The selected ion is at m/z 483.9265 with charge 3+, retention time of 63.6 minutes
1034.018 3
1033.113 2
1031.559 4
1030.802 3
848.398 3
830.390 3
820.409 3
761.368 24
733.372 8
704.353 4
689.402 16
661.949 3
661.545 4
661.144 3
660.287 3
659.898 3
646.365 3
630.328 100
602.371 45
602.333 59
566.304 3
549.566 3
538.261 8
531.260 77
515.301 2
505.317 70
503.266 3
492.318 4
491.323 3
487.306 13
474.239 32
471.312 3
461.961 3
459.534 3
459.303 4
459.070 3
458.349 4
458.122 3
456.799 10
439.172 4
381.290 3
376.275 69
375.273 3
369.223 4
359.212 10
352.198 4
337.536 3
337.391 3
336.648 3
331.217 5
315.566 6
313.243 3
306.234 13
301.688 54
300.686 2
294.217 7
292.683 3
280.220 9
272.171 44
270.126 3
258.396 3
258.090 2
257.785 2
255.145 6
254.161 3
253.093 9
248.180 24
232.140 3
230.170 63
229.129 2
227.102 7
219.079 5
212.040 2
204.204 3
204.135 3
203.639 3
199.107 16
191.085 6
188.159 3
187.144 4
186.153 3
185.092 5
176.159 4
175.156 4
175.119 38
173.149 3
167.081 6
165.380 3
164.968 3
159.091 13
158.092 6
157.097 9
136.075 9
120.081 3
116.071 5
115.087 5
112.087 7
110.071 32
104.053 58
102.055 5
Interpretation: [TMT6plex]-EDGVMSPEK[TMT6plex] (prob. 99%)
Modifications: a TMT 6/10/11-plex tag on the N-terminus and a TMT 6/10/11-plex tag on K9
Molecular formula: C56[13C]8H106N12[15N]2O21S
Monoisotopic mass: 1448.7587 Da
Precursor mass error: -0.7 ppm
Matched intensity: 65%
Cleavages seen: 8 of 8
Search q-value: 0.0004
Organism: Mus musculus
Observed mass: 1448.758 Da
Order taken from the database: none
Fragment assignments: 102.055 (immonium E) | 104.053 (immonium M) | 157.097 (GV internal) | 167.081 (SP-H2O internal) | 185.092 (SP internal) | 191.085 (MS-CO internal) | 199.107 (PE-CO internal) | 219.079 (MS internal) | 227.102 (PE internal) | 230.170 (intact tag) | 292.683 (y3-H2O²⁺) | 301.688 (y3²⁺) | 331.217 (a1) | 359.212 (b1) | 376.275 (y1) | 474.239 (b2) | 487.306 (y2-H2O) | 503.266 (a3) | 505.317 (y2) | 531.260 (b3) | 602.333 (a4) | 602.371 (y3) | 630.328 (b4) | 689.402 (y4) | 733.372 (a5) | 761.368 (b5) | 820.409 (a6) | 830.390 (b6-H2O) | 848.398 (b6)

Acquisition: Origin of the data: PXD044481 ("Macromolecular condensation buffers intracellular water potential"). Species: Mus musculus. Experimental condition: material: primary lung fibroblasts; tmt channels: control, hypoosmotic, hyperosmotic, low temperature, high temperature (duplicates) mixed in one run. The digest was prepared with trypsin. Peptides were fragmented with HCD and the spectra were recorded on Q Exactive.